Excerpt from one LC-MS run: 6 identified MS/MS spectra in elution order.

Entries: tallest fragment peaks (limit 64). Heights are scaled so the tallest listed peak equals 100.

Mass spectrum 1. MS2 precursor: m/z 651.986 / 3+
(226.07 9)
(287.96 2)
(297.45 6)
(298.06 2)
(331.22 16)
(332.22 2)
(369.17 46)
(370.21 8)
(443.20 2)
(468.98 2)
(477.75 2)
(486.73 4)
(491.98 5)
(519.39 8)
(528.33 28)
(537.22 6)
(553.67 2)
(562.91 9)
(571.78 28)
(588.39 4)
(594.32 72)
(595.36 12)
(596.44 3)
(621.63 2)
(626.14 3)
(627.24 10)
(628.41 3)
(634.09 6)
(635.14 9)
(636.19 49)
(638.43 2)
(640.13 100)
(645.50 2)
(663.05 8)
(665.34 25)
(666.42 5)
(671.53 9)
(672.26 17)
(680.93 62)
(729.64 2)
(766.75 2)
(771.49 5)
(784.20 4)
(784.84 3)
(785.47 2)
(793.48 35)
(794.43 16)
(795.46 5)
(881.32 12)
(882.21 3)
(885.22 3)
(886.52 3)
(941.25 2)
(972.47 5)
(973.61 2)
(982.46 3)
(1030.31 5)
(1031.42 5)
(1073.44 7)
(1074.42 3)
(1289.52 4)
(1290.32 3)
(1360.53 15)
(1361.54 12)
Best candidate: [TMT6plex]-TPGNGDGGSTSEAPQPPR, 99%
Modified residues: a TMT 6/10/11-plex tag on the N-terminus | Formula: C77[13C]4H129N24[15N]O31 | Share of listed intensity explained: 65% | Protein match: Mortality factor 4-like protein 2 (MORF4L2, Q15014) | Residues: 82-99 | Protein's organism: Homo sapiens | Precursor neutral mass: 1952.936 Da
Peak identities: y3+ +PPR at 369.17; y5+ +PQ at 594.32; y6+ +A at 665.34; y8+ +SE at 881.32; y9+ +T at 982.46; b1+ +[TMT6plex]-T at 331.22; b6+ at 771.49; b9+ +GGS at 972.47; b9++ at 486.73; b10+ +T at 1073.44; b10++ at 537.22; b12+ +SE at 1289.52; b13+ +A at 1360.53; b13++ at 680.93; b15++ +PQ at 793.48; b9-H2O++ at 477.75; b10-H2O++ at 528.33; b11-H2O++ at 571.78; b12-H2O++ at 636.19; b13-H2O++ or b13-NH3++ at 672.26; y3+ M+1 at 370.21; y5+ M+1 at 595.36; y6+ M+1 at 666.42; y8+ M+1 at 882.21; b9+ M+1 at 973.61; b10+ M+1 at 1074.42; b12+ M+1 at 1290.32; b13+ M+1 at 1361.54

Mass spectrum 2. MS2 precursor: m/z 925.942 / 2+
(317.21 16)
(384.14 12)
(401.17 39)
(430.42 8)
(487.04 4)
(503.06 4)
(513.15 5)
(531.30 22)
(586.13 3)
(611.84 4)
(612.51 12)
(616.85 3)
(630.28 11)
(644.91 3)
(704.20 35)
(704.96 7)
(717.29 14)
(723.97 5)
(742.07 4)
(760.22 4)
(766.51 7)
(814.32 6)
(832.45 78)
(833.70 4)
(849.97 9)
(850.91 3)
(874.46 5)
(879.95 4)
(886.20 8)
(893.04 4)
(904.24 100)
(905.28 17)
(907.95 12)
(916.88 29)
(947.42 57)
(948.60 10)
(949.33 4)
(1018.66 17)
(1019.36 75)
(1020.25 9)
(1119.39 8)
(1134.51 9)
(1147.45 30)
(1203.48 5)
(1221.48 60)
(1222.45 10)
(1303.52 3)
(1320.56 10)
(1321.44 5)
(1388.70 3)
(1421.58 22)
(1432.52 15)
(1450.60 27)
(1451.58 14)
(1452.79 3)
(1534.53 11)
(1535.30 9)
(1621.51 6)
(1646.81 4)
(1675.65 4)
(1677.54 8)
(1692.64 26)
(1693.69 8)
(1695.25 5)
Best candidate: [TMT6plex]-SLTVSDDAESSEPER, 99%
Modified residues: a TMT 6/10/11-plex tag on the N-terminus | Formula: C72[13C]4H124N19[15N]O33 | Share of listed intensity explained: 80% | Protein match: Biorientation of chromosomes in cell division protein 1-like 1 (BOD1L1, Q8NFC6) | Residues: 2954-2968 | Protein's organism: Homo sapiens | Precursor neutral mass: 1849.869 Da
Peak identities: y3+ +PER at 401.17; y6+ +SSE at 704.20; y8+ +AE at 904.24; y9+ +D at 1019.36; y10+ +D at 1134.51; y11+ +S at 1221.48; y12+ +V at 1320.56; y13+ +T at 1421.58; y14+ +L at 1534.53; b1+ +[TMT6plex]-S at 317.21; b2+ +L at 430.42; b3+ +T at 531.30; b4+ +V at 630.28; b5+ +S at 717.29; b6+ +D at 832.45; b7+ +D at 947.42; b8+ +A at 1018.66; b9+ +E at 1147.45; b12+ +SSE at 1450.60; y3-NH3+ at 384.14; y8-H2O+ at 886.20; y11-H2O+ at 1203.48; b4-H2O+ at 612.51; b6-H2O+ at 814.32; b12-H2O+ at 1432.52; parent-H2O++ at 916.88; y8+ M+1 at 905.28; b7+ M+1 at 948.60; y9+ M+1 at 1020.25; y11+ M+1 at 1222.45; b12+ M+1 at 1451.58

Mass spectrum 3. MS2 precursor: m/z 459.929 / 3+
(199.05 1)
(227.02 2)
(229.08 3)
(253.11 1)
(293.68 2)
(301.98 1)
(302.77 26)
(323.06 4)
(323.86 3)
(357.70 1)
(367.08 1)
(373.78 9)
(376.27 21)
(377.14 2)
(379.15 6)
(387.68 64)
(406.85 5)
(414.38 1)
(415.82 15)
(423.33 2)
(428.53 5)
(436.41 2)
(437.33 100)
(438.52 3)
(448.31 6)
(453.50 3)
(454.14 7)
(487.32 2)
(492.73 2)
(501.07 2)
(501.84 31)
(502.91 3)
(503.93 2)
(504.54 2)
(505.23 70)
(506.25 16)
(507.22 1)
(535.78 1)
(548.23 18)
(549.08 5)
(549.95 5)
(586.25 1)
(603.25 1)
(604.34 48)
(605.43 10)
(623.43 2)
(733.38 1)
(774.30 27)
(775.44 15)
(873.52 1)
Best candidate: [TMT6plex]-GFNPEVEK[TMT6plex], 99%
Modified residues: a TMT 6/10/11-plex tag on the N-terminus and a TMT 6/10/11-plex tag on K8 | Formula: C57[13C]8H102N12[15N]2O18 | Share of listed intensity explained: 86% | Protein match: M-phase phosphoprotein 6 (MPHOSPH6, Q99547) | Residues: 79-86 | Protein's organism: Homo sapiens | Precursor neutral mass: 1376.765 Da
Peak identities: y1+ +K[TMT6plex] at 376.27; y2+ +E at 505.23; y3+ +V at 604.34; y3++ at 302.77; y4+ +E at 733.38; y5++ +P at 415.82; b3+ +[TMT6plex]-GFN at 548.23; b4++ +P at 323.06; b5+ +E at 774.30; b5++ at 387.68; b6++ +V at 437.33; b7++ +E at 501.84; y2-H2O+ at 487.32; y5-H2O++ at 406.85; b7-H2O++ at 492.73; y1+ M+1 at 377.14; y2+ M+1 at 506.25; b3+ M+1 at 549.08; y3+ M+1 at 605.43; b5+ M+1 at 775.44

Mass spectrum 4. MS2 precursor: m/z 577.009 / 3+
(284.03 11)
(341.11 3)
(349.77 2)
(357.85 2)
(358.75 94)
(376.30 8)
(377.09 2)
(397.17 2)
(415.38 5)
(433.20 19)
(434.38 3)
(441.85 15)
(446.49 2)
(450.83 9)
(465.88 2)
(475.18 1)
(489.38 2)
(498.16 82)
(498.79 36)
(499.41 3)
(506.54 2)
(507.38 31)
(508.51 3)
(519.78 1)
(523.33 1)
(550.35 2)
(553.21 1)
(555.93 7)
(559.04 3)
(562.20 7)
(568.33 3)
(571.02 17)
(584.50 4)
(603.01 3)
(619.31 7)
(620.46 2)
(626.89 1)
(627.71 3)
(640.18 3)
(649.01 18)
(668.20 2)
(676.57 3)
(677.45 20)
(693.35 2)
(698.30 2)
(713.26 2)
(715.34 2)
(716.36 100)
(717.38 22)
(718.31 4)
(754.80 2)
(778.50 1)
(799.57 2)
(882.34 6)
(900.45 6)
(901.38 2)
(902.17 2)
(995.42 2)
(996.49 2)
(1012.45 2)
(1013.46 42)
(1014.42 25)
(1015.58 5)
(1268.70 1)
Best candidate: [TMT6plex]-VELEVTLPGEGK[TMT6plex], 99%
Modified residues: a TMT 6/10/11-plex tag on the N-terminus and a TMT 6/10/11-plex tag on K12 | Formula: C72[13C]8H135N15[15N]2O24 | Share of listed intensity explained: 78% | Protein match: Protein argonaute-2 (AGO2, Q9UKV8) | Residues: 113-124 | Protein's organism: Homo sapiens | Precursor neutral mass: 1728.005 Da
Peak identities: y1+ +K[TMT6plex] at 376.30; y2+ +G at 433.20; y3+ +E at 562.20; y4+ +G at 619.31; y5+ +P at 716.36; y5++ at 358.75; b6+ at 900.45; b6++ at 450.83; b7+ +L at 1013.46; b7++ at 507.38; b8++ +P at 555.93; b9++ +G at 584.50; b10++ +E at 649.01; b11++ +G at 677.45; b6-H2O+ at 882.34; b6-H2O++ at 441.85; b7-H2O++ at 498.16; y2+ M+1 at 434.38; y4+ M+1 at 620.46; y5+ M+1 at 717.38; b6+ M+1 at 901.38; b7+ M+1 at 1014.42

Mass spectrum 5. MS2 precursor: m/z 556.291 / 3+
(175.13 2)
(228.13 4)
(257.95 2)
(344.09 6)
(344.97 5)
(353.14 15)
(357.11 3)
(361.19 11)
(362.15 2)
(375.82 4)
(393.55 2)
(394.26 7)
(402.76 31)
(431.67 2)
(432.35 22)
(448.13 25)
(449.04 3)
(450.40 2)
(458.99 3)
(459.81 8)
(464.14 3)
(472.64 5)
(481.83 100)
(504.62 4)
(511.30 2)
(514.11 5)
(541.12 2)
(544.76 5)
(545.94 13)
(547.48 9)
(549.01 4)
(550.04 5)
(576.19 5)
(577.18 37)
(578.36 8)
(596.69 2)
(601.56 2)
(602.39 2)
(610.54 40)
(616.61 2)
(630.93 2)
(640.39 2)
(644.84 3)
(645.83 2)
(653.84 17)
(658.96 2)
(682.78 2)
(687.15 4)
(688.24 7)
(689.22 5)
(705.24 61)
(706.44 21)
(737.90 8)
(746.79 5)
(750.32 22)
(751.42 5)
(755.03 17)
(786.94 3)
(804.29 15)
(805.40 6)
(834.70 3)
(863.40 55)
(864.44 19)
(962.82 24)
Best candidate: [TMT6plex]-YLDEIVQESWR, 99%
Modified residues: a TMT 6/10/11-plex tag on the N-terminus | Formula: C73[13C]4H116N17[15N]O23 | Share of listed intensity explained: 72% | Protein match: Trimethylguanosine synthase (TGS1, Q96RS0) | Residues: 133-143 | Protein's organism: Homo sapiens | Precursor neutral mass: 1665.851 Da
Peak identities: y1+ +R at 175.13; y2+ +W at 361.19; y3+ +S at 448.13; y4+ +E at 577.18; y5+ +Q at 705.24; y5++ at 353.14; y6+ +V at 804.29; y6++ at 402.76; b4+ at 750.32; b5+ +I at 863.40; b5++ at 432.35; b6++ +V at 481.83; b7++ +Q at 545.94; b8++ +E at 610.54; b9++ +S at 653.84; b10++ +W at 746.79; y5-NH3+ at 688.24; y2+ M+1 at 362.15; y3+ M+1 at 449.04; y4+ M+1 at 578.36; b4+ M+1 at 751.42; y6+ M+1 at 805.40; b5+ M+1 at 864.44

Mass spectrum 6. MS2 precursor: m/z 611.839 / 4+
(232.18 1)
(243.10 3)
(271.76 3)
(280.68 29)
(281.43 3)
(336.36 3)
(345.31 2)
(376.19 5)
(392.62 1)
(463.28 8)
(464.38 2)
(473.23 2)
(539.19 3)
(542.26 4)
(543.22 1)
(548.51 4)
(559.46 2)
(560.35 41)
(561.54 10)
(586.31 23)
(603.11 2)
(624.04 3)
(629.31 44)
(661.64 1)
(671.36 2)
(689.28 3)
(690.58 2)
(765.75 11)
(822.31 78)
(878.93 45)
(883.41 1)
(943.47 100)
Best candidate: [TMT6plex]-EMLFEGGPRPWILEPSK[TMT6plex], 99%
Modified residues: a TMT 6/10/11-plex tag on the N-terminus and a TMT 6/10/11-plex tag on K17 | Formula: C108[13C]8H180N24[15N]2O29S | Share of listed intensity explained: 78% | Protein match: Nuclear pore membrane glycoprotein 210 (NUP210, Q8TEM1) | Residues: 661-677 | Protein's organism: Homo sapiens | Precursor neutral mass: 2443.327 Da
Peak identities: y1+ +K[TMT6plex] at 376.19; y2+ +S at 463.28; y3+ +P at 560.35; y3++ at 280.68; y4+ +E at 689.28; y4++ at 345.31; b3+ +[TMT6plex]-EML at 603.11; b9++ at 624.04; b11++ +PW at 765.75; b12++ +I at 822.31; b13++ +L at 878.93; b14++ +E at 943.47; y3-H2O+ at 542.26; y4-H2O+ at 671.36; y2+ M+1 at 464.38; y3-H2O+ M+1 at 543.22; y3+ M+1 at 561.54

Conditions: The sample comes from Homo sapiens. Experimental condition: material: nuclear lysate; extract: streptavidin enrichment of biotin-tagged chromatin proteins. Proteolytic enzyme: trypsin. Instrument used: LTQ Orbitrap. Fragmentation used: CID. Fragment masses are of low resolution, good to about 0.5 m/z.